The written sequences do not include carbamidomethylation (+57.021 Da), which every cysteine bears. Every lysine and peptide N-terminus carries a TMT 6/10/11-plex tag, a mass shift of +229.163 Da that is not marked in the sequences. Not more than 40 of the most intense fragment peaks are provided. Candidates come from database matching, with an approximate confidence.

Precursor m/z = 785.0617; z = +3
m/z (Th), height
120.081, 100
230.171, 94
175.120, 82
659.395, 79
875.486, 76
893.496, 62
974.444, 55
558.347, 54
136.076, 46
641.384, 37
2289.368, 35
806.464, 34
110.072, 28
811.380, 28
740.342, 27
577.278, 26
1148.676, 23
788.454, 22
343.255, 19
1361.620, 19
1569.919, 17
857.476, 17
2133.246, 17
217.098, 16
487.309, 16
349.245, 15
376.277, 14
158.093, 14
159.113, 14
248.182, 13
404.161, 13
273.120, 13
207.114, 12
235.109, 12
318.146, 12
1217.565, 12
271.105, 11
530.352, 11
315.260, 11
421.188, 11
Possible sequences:
1. ISGATFSVGSGSVYAYGVMDR [99%]
Theoretical neutral mass: 2352.1623 Da; Precursor error: +0.4 ppm; Explained intensity: 82%; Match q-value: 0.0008; Source protein: Proteasome subunit beta type-5 (PSMB5, P28074); Protein's organism: Homo sapiens; Residues whose order the peaks leave open: S2-G3, G9-S10, G11-V13, G17-V18, M19-D20
Interpreted peaks: 120.081 [immonium F], 136.076 [immonium Y], 158.093 [y(1)-NH3], 175.120 [y(1)], 207.114 [internal FS-CO], 217.098 [internal FS-H2O], 230.171 [tag ion], 235.109 [internal FS], 273.120 [y(2)-NH3], 315.260 [a(1)], 343.255 [b(1)], 404.161 [y(3)-NH3], 421.188 [y(3)], 487.309 [b(3)], 530.352 [a(4)], 558.347 [b(4)], 577.278 [y(5)], 641.384 [b(5)-H2O], 659.395 [b(5)], 740.342 [y(6)], 788.454 [b(6)-H2O], 806.464 [b(6)], 811.380 [y(7)], 875.486 [b(7)-H2O], 893.496 [b(7)], 974.444 [y(8)], 1217.565 [y(11)], 1361.620 [y(13)]

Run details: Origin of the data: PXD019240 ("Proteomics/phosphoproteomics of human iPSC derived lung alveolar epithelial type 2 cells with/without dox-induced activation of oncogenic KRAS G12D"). This sample is of Homo sapiens origin. Sample details: strain: iPSC line with NKX2-1 GFP and SFTPC tdTomato reporters; material: iPSC-derived alveolar epithelial type 2 cells; genotype: doxycycline-inducible KRAS G12D in AAVS1; extract: whole proteome; tmt mix: doxycycline vs vehicle. The proteins were cleaved with trypsin. Mass spectrometer used: Q Exactive HF-X. Charge deconvolution was applied to those fragments whose charge was readable.